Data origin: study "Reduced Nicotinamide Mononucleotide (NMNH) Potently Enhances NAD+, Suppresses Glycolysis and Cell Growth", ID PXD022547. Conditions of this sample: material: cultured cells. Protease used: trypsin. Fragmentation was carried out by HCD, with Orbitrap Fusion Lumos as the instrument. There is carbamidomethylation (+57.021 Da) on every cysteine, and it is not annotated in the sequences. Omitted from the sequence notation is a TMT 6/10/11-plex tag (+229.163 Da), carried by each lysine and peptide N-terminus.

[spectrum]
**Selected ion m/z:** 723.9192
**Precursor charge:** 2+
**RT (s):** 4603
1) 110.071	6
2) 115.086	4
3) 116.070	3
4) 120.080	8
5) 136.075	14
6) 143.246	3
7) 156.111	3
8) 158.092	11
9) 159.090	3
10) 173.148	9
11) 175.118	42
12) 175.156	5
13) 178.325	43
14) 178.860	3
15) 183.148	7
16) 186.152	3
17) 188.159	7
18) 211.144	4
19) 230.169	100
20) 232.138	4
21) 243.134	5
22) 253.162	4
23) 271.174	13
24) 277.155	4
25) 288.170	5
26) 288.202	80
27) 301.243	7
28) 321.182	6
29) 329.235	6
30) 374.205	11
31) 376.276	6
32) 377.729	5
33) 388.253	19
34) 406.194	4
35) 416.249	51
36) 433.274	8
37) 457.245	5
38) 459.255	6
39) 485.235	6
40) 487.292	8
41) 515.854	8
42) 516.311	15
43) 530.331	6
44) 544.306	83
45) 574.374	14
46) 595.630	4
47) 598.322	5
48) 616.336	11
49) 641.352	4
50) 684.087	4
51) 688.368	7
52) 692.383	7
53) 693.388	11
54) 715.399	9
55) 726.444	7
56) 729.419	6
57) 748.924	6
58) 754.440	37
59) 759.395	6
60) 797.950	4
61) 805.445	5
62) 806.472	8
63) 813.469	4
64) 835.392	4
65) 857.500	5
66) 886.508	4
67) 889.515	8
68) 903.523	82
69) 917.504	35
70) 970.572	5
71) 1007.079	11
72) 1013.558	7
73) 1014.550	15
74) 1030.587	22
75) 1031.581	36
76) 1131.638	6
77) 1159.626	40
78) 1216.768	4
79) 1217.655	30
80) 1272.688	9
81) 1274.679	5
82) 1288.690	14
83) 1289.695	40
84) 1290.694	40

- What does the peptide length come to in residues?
  9 residues.

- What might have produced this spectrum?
  * WQPLYLEIR: very high, 99%

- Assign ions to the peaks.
  175.118,y1
288.202,y2
530.331,y4
693.388,y5
806.472,y6
903.523,y7
1031.581,y8
416.249,b1
544.306,b2
641.352,b3
754.440,b4
917.504,b5
1030.587,b6
1159.626,b7
158.092,y1-NH3
271.174,y2-NH3
1014.550,y8-NH3
1013.558,b6-NH3
388.253,a1
516.311,a2
726.444,a4
1131.638,a7
715.399,precursor-NH3 2+
183.148,PL-CO internal
211.144,PL internal
243.134,LE internal
277.155,LY internal
374.205,PLY internal
406.194,YLE internal
487.292,PLYL internal
729.419,PLYLEI internal
136.075,imm(Y)
159.090,imm(W)
230.169,intact tag

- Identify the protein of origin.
  Tyrosine-protein phosphatase non-receptor type 2 (PTPN2, P17706), residues 18 to 26.